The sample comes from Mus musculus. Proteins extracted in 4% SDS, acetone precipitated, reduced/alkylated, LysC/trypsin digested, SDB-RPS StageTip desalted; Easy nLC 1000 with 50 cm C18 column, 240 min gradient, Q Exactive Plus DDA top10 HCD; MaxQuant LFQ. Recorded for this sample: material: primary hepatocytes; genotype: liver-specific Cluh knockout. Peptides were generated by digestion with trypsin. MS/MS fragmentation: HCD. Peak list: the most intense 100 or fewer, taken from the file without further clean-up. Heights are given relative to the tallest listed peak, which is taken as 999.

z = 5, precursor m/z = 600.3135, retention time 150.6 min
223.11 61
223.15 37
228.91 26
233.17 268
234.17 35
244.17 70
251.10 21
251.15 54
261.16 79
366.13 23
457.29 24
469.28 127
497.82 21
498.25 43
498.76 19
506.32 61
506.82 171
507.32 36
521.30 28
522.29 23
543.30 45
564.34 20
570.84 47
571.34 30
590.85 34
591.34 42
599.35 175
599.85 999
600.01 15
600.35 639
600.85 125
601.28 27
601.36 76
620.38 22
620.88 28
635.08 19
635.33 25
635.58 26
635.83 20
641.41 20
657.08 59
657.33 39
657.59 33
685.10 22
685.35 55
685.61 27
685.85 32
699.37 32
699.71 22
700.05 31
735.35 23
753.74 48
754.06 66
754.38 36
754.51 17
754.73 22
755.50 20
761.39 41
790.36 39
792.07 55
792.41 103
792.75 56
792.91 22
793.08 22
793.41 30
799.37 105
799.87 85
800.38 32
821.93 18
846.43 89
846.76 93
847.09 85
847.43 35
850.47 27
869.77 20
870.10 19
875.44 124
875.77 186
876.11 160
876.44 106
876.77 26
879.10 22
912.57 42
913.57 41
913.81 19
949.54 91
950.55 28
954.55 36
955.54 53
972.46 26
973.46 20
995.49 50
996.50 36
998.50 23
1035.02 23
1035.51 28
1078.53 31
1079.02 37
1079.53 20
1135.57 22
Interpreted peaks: 469.28 y4, 761.39 y6, 995.49 y8, 498.25 y8++, 699.37 y17+++, 753.74 y18+++, 792.07 y19+++, 846.43 y20+++, 875.44 y21+++, 261.16 b2, 233.17 a2, 366.13 SYD internal, 234.17 a2 isotope, 498.76 y8++ isotope, 754.06 y18+++ isotope, 792.41 y19+++ isotope, 792.75 y19+++ 2nd isotope, 793.08 y19+++ 3rd isotope, 846.76 y20+++ isotope, 847.09 y20+++ 2nd isotope, 847.43 y20+++ 3rd isotope, 875.77 y21+++ isotope, 876.11 y21+++ 2nd isotope, 876.44 y21+++ 3rd isotope, 996.50 y8 isotope
Top candidate: LFLSYDYAVRKPWLSYPHYEPPQK (98%)
Modified residues: none
Elemental formula: C146H205N33O36
Intensity explained: 31%
Bond coverage: 9 of 23
Protein match: Prenylcysteine oxidase 1 (Pcyox1, Q9CQF9)
Protein's organism: Mus musculus
Residues the ladder does not order: L1-F2, A8-Y16, P17-H18, Y19-E20, P21-K24